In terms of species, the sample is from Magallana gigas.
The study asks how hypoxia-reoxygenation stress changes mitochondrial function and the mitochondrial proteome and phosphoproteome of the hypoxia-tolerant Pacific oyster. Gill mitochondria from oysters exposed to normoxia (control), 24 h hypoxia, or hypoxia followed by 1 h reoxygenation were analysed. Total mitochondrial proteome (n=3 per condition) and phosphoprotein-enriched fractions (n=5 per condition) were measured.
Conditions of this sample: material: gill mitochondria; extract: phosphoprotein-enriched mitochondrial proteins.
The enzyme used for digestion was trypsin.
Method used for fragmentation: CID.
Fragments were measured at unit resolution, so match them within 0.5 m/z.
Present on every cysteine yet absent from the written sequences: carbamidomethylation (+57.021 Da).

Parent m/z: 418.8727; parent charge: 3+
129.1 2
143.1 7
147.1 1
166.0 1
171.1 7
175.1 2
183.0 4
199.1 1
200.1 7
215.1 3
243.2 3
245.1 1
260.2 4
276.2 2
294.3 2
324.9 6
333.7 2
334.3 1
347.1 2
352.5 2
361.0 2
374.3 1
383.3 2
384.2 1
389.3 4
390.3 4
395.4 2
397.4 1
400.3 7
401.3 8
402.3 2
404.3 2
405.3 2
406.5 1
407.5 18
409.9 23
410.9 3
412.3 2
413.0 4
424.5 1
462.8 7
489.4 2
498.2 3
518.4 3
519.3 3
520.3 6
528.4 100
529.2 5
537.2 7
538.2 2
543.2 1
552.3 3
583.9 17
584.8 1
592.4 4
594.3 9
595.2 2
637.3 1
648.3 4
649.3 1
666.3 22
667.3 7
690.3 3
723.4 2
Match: AQMDKEYELK
ID confidence: 0.99
Mods: none
Chemical formula: C54H87N13O19S
Error: +0.1 ppm
Share of listed intensity explained: 37%
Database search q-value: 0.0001
From protein: GTPase IMAP family member 4 (CGI_10000709, K1PF90)
Residues: 236-245
Taxon: Magallana gigas
Observed mass: 1253.596 Da
Fragment matches: 528.4: y8²⁺, 200.1: b2, 462.8: y7²⁺, 389.3: y3, 592.4: y9²⁺, 260.2: y2, 498.2: b8²⁺, 552.3: y4, 405.3: y6²⁺